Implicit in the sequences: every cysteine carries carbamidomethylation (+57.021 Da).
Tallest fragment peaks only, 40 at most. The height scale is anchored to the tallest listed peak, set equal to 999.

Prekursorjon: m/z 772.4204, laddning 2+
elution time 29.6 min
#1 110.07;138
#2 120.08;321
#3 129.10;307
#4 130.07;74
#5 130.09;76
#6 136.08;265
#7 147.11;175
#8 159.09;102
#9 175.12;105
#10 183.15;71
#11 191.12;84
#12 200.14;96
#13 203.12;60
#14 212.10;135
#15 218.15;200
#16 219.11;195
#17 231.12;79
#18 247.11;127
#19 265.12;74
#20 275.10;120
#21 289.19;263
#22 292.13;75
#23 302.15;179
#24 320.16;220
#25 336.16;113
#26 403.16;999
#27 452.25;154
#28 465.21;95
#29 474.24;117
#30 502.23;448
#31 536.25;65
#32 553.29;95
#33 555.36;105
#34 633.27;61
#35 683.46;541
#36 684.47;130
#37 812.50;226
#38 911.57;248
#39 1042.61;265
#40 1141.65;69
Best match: (pyro)-QYQVMVEPGLLRK
Estimated probability: 0.99
Other possibilities: none
Mods: cyclisation to pyroglutamate on the N-terminus
Molecular formula: C70H114N18O19S
Calculated monoisotopic mass: 1542.8228 Da
Intensity explained: 58%
Cleavages seen: 7 of 12
Observed mass: 1542.826 Da
Interpreted peaks: 129.10: y_1-H2O | 130.09: y_1-NH3 | 136.08: imm. Y | 147.11: y_1 | 203.12: internal VM-CO | 231.12: internal VM | 247.11: a_2 | 275.10: b_2 | 292.13: internal YQ | 403.16: b_3 | 474.24: a_4 | 502.23: b_4 | 633.27: b_5 | 683.46: y_6 | 812.50: y_7 | 911.57: y_8 | 1042.61: y_9

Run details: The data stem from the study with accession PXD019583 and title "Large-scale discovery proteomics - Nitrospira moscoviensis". Derived from Nitrospira moscoviensis. Recorded for this sample: strain: M-1; genome: NZ_CP011801.1; material: cells; medium: NOB mineral salts medium with nitrite; setting: membrane bioreactor, steady state; extract: membrane protein fraction (DDM solubilised). The enzyme used for digestion was trypsin. Mass spectrometer: Q Exactive.